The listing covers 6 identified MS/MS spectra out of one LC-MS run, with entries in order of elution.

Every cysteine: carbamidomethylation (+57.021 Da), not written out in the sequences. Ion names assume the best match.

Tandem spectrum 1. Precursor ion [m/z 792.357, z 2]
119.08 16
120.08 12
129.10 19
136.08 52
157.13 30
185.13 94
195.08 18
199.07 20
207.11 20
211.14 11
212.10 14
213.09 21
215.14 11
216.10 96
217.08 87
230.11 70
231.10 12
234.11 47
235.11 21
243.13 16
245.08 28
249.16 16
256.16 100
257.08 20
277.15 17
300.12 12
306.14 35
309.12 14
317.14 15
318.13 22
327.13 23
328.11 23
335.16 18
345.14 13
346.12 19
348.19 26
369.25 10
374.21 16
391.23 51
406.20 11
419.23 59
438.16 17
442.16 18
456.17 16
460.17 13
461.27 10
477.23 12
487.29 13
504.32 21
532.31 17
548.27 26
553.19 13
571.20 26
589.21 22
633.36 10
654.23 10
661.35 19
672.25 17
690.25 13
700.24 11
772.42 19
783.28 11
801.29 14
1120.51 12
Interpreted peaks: 234.11 is y2 +QS, 335.16 is y3 +T, 185.13 is b2 +LA, 256.16 is b3 +A, 419.23 is b4 +Y, 532.31 is b5 +L, 661.35 is b6 +E, 1120.51 is b11, 216.10 is y2-H2O, 217.08 is y2-NH3, 317.14 is y3-H2O, 318.13 is y3-NH3, 690.25 is y6-H2O, 157.13 is a2, 391.23 is a4, 504.32 is a5, 633.36 is a6, 207.11 is internal-AY-CO, 212.10 is internal-TQ-H2O, 213.09 is internal-TE-H2O, 215.14 is internal-LE-CO, 230.11 is internal-TQ, 231.10 is internal-TE, 235.11 is internal-AY, 243.13 is internal-LE, 245.08 is internal-ED, 249.16 is internal-YL-CO, 277.15 is internal-YL, 306.14 is internal-AAY, 328.11 is internal-TED-H2O, 345.14 is internal-EGGT, 346.12 is internal-TED, 348.19 is internal-AYL, 406.20 is internal-YLE, 477.23 is internal-AYLE, 136.08 is imm(Y)
Putative IDs:
1) LAAYLEGGTEDETQS (0.99)

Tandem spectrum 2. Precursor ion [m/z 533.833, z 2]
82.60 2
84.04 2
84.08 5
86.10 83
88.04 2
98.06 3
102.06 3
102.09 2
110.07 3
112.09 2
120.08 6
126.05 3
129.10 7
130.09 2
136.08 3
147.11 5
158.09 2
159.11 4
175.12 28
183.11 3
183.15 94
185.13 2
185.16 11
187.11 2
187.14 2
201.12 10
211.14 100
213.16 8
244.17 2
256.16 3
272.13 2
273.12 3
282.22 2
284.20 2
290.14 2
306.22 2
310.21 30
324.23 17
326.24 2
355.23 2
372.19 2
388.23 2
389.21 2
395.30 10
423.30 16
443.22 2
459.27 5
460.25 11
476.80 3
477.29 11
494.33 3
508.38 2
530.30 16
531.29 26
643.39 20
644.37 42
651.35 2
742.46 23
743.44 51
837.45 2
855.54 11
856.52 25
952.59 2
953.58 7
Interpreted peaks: 147.11 is y1 +K, 244.17 is y2 +P, 460.25 is y4 +DT, 644.37 is y6 +AL, 743.44 is y7 +V, 856.52 is y8 +L, 953.58 is y9 +P, 477.29 is y9++, 211.14 is b2 +LP, 324.23 is b3 +L, 423.30 is b4 +V, 494.33 is b5 +A, 129.10 is y1-H2O, 130.09 is y1-NH3, 306.22 is b3-H2O, 183.15 is a2, 395.30 is a4, 185.13 is internal-AL, 185.16 is internal-LV-CO, 213.16 is internal-LV, 310.21 is internal-PLV, 84.08 is imm(K-NH3), 86.10 is imm(L/I), 88.04 is imm(D)
Putative IDs:
1) LPLVALDTPK (0.90)

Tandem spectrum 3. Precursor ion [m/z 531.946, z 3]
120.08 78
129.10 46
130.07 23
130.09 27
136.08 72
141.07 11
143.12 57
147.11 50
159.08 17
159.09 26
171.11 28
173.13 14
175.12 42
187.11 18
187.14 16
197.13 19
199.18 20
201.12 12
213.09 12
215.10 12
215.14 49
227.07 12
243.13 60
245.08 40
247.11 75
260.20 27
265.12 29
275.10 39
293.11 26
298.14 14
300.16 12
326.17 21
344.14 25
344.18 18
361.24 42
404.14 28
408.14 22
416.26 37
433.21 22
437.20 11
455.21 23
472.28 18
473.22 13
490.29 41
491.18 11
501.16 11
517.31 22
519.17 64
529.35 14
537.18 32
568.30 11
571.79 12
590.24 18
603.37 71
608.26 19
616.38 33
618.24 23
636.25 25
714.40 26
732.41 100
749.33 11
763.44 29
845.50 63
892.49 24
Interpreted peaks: 147.11 is y1 +K, 260.20 is y2 +L, 361.24 is y3 +T, 490.29 is y4 +E, 603.37 is y5 +I, 732.41 is y6 +E, 845.50 is y7 +L, 293.11 is b2 +EY, 537.18 is b4 +ED, 636.25 is b5 +V, 749.33 is b6 +L, 129.10 is y1-H2O, 130.09 is y1-NH3, 472.28 is y4-H2O, 714.40 is y6-H2O, 275.10 is b2-H2O, 404.14 is b3-H2O, 519.17 is b4-H2O, 618.24 is b5-H2O, 265.12 is a2, 608.26 is a5, 187.11 is internal-DV-CO, 187.14 is internal-TL-CO, 197.13 is internal-TL-H2O, 215.10 is internal-DV, 215.14 is internal-TL, 227.07 is internal-ED-H2O, 243.13 is internal-LE, 245.08 is internal-ED, 326.17 is internal-IET-H2O, 344.14 is internal-EDV, 344.18 is internal-IET, 408.14 is internal-YED, 473.22 is internal-EIET, 136.08 is imm(Y)
Putative IDs:
1) EYEDVLLEIETLK (0.99)

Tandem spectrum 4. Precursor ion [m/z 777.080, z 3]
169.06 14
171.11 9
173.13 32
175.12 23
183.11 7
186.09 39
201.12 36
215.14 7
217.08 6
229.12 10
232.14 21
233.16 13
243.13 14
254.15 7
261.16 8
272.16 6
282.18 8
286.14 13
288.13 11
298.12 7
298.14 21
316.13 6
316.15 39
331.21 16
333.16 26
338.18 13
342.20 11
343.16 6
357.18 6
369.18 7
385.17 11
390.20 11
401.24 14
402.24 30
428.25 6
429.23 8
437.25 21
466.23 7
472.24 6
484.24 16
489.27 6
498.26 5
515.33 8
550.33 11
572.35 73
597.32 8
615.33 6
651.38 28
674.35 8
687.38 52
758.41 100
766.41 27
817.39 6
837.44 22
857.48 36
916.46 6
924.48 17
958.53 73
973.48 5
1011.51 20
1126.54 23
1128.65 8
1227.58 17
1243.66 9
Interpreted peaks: 175.12 is y1 +R, 232.14 is y2 +G, 331.21 is y3 +V, 402.24 is y4 +A, 515.33 is y5 +L, 572.35 is y6 +G, 687.38 is y7 +D, 758.41 is y8 +A, 857.48 is y9 +V, 958.53 is y10 +T, 1243.66 is y13 +DGI, 201.12 is b2 +LS, 316.15 is b3 +D, 429.23 is b4 +I, 615.33 is b6 +SV, 817.39 is b8 +SD, 916.46 is b9 +V, 973.48 is b10 +G, 183.11 is b2-H2O, 298.14 is b3-H2O, 498.26 is b5-H2O, 597.32 is b6-H2O, 173.13 is a2, 401.24 is a4, 171.11 is internal-GL, 215.14 is internal-IT, 229.12 is internal-DI, 254.15 is internal-GIT-H2O, 272.16 is internal-GIT, 286.14 is internal-GLD, 343.16 is internal-GLDG, 357.18 is internal-ADGL
Putative IDs:
1) LSDISVSDVGLDGITVADGLAVGR (0.99)
Probable co-eluting peptide: GQFIEVIEWTDSSADTIVYR, 3+, precursor 777.05. Ions: 186.09 is b2, 333.16 is b3, 338.18 is y2, 437.25 is y3, 550.33 is y4, 651.38 is y5, 674.35 is b6, 766.41 is y6, 837.44 is y7, 924.48 is y8, 1011.51 is y9, 1126.54 is y10, 1227.58 is y11

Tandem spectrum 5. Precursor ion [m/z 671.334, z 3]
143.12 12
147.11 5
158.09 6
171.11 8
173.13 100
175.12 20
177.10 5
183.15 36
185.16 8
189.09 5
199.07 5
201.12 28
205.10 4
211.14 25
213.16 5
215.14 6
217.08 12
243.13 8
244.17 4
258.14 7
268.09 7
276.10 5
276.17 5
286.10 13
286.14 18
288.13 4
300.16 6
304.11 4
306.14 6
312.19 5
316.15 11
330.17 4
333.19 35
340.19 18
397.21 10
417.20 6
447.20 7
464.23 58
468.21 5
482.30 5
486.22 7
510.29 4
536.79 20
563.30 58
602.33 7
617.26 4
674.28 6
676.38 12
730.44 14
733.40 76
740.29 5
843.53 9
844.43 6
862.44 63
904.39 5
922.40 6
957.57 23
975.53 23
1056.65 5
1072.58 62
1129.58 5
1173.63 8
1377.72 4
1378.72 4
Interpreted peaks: 175.12 is y1 +R, 276.17 is y2 +T, 333.19 is y3 +G, 464.23 is y4 +M, 563.30 is y5 +V, 676.38 is y6 +L, 733.40 is y7 +G, 862.44 is y8 +E, 975.53 is y9 +L, 1072.58 is y10 +P, 536.79 is y10++, 1173.63 is y11 +T, 1377.72 is y13 +GF, 201.12 is b2 +SI, 316.15 is b3 +D, 417.20 is b4 +T, 158.09 is y1-NH3, 447.20 is y4-NH3, 844.43 is y8-H2O, 486.22 is b5-H2O, 617.26 is b6-H2O, 674.28 is b7-H2O, 922.40 is b9-H2O, 173.13 is a2, 143.12 is internal-GL-CO, 171.11 is internal-GL, 177.10 is internal-GF-CO, 183.15 is internal-PL-CO, 185.16 is internal-LV-CO, 189.09 is internal-TS, 199.07 is internal-DT-H2O, 205.10 is internal-GF, 211.14 is internal-PL, 213.16 is internal-LV, 215.14 is internal-LE-CO, 217.08 is internal-DT, 243.13 is internal-LE, 276.10 is internal-SMG, 286.10 is internal-DTS-H2O, 288.13 is internal-GFT-H2O, 300.16 is internal-LEG, 304.11 is internal-DTS, 306.14 is internal-GFT, 312.19 is internal-TPL, 330.17 is internal-IDT, 340.19 is internal-PLE, 397.21 is internal-PLEG, 510.29 is internal-PLEGL, 1378.72 is y13 iso1
Putative IDs:
1) SIDTSMGFTPLEGLVMGTR (0.99)

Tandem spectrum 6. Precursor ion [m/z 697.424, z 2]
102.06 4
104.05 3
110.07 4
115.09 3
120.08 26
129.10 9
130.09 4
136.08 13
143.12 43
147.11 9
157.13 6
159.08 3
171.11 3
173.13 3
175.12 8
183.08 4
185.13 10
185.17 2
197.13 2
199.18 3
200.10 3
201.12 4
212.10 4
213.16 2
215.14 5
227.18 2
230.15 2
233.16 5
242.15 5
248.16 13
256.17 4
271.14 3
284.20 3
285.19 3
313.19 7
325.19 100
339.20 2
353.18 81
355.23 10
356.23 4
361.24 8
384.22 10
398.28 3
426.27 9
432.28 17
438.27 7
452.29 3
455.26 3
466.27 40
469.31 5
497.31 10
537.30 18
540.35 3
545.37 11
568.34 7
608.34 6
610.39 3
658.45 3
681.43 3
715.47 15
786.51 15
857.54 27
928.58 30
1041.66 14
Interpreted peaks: 147.11 is y1 +K, 248.16 is y2 +T, 361.24 is y3 +L, 432.28 is y4 +A, 545.37 is y5 +I, 658.45 is y6 +I, 715.47 is y7 +G, 786.51 is y8 +A, 857.54 is y9 +A, 928.58 is y10 +A, 1041.66 is y11 +L, 183.08 is b2 +[Gln->pyro-Glu]-QA, 353.18 is b4 +GI, 466.27 is b5 +L, 537.30 is b6 +A, 608.34 is b7 +A, 129.10 is y1-H2O, 130.09 is y1-NH3, 230.15 is y2-H2O, 212.10 is a3, 325.19 is a4, 438.27 is a5, 143.12 is internal-GI-CO, 157.13 is internal-LA-CO, 171.11 is internal-GI, 185.13 is internal-LA, 197.13 is internal-LT-H2O, 199.18 is internal-IL-CO, 200.10 is internal-AAG, 215.14 is internal-LT, 227.18 is internal-IL, 242.15 is internal-AGI, 256.17 is internal-LAA, 271.14 is internal-AAAG, 284.20 is internal-GIL, 313.19 is internal-AAGI, 355.23 is internal-AGIL
Putative IDs:
1) [Gln->pyro-Glu]-QAGILAAAGIIALTK (0.99)

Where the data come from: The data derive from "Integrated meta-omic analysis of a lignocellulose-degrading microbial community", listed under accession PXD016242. Sample conditions: organism: SEM1b microbial consortium (Ruminiclostridium thermocellum, Coprothermobacter proteolyticus, Methanothermobacter thermautotrophicus and others); material: cells from culture; medium: spruce cellulose medium; time: 18 h. The protein sample was treated with trypsin for digestion. Fragmentation: HCD; instrument: Q Exactive.